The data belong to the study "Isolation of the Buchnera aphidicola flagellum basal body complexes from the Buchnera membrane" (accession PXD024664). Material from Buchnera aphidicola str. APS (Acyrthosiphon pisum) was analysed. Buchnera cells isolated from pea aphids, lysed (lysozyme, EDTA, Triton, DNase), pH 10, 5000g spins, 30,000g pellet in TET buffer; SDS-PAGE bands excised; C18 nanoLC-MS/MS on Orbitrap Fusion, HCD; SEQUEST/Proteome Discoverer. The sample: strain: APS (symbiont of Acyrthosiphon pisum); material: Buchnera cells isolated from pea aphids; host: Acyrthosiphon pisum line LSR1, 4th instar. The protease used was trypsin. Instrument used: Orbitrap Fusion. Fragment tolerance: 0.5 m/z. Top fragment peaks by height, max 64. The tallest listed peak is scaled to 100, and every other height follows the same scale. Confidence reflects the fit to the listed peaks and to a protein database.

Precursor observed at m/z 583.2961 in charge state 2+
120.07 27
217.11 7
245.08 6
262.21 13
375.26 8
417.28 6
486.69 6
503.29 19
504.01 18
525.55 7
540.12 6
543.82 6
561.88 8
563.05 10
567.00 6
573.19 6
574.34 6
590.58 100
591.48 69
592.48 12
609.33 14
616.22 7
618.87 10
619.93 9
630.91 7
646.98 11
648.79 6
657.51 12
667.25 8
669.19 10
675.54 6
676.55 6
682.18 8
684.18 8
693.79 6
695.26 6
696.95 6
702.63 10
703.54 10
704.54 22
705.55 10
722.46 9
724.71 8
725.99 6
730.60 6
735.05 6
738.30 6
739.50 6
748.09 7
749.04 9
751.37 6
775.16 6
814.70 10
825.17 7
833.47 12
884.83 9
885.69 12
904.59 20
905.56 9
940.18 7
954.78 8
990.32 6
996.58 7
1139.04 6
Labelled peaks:
375.26,y3 +ISR
704.54,y6 +ITD
833.47,y7 +E
676.55,b6
262.21,y2 or b2
904.59,y8 or b8
705.55,y6 iso1
Putative peptide: FNAEITDISR
Posterior probability: 0.99
Modified residues: none; Molecular formula: C50H80N14O18; Calculated monoisotopic mass: 1164.5775 Da; Error: +0.1 ppm; Precursor neutral mass: 1164.578 Da